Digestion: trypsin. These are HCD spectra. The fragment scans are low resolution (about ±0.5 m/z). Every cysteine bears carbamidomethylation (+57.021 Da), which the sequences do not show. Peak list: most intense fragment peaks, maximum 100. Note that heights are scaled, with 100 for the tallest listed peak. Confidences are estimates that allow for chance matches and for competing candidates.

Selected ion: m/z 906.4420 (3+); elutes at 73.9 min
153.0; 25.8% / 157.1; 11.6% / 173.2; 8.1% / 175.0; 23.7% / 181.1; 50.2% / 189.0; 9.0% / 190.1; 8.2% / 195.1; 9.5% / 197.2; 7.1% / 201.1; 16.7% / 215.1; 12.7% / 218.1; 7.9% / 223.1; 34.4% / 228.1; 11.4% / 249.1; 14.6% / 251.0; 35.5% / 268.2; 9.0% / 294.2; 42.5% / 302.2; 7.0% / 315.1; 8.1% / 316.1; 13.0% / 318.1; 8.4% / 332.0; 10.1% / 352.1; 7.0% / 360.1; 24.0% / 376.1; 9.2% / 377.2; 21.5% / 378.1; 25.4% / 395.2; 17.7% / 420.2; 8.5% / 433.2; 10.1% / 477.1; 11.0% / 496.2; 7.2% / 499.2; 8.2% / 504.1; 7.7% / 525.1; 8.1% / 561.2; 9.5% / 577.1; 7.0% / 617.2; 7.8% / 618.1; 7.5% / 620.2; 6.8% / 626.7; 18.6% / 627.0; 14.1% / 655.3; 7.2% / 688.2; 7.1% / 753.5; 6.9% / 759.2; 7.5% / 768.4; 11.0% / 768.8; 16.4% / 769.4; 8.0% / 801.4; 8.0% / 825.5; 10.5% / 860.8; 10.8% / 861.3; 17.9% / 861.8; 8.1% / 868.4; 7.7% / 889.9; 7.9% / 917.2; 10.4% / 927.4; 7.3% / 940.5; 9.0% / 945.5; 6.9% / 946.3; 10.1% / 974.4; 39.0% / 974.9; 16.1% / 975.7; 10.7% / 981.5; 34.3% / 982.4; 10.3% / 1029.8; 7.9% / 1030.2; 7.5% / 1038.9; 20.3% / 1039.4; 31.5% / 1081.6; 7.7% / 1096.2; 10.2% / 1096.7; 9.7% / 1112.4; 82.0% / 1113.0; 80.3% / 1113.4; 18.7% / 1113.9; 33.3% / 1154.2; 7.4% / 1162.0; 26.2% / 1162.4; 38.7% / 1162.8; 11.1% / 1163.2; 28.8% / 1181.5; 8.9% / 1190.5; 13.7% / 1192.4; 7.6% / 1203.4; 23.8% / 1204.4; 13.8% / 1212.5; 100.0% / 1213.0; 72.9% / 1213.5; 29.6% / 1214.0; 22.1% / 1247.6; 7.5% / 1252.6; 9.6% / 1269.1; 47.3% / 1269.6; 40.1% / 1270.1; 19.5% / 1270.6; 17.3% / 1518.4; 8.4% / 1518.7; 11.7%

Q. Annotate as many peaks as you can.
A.
| m/z | ion |
|---|---|
| 175.0 | y1 |
| 561.2 | y4 |
| 981.5 | y7 |
| 1096.7 | y8 |
| 1252.6 | y9 |
| 627.0 | y9^2+ |
| 768.8 | y12^2+ |
| 825.5 | y13^2+ |
| 861.3 | y14^2+ |
| 974.4 | y16^2+ |
| 1039.4 | y17^2+ |
| 1112.4 | y18^2+ |
| 1162.4 | y19^2+ |
| 1212.5 | y20^2+ |
| 1269.1 | y21^2+ |
| 181.1 | b1 |
| 294.2 | b2 |
| 395.2 | b3 |
| 499.2 | b8^2+ |
| 1192.4 | b20^2+ |
| 157.1 | y1-18 |
| 318.1 | y2-17 |
| 1030.2 | y17-18^2+ |
| 377.2 | b3-18 |
| 153.0 | a1 |
| 982.4 | y7 iso1 |

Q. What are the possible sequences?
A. (+43.01)-HLTVFENLANPADRDQYELLCR (0.85)

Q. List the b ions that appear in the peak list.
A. b1, b2, b3, b8 and b20.

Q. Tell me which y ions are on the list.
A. y1, y4, y7, y8, y9, y12, y13, y14, y16, y17, y18, y19, y20 and y21.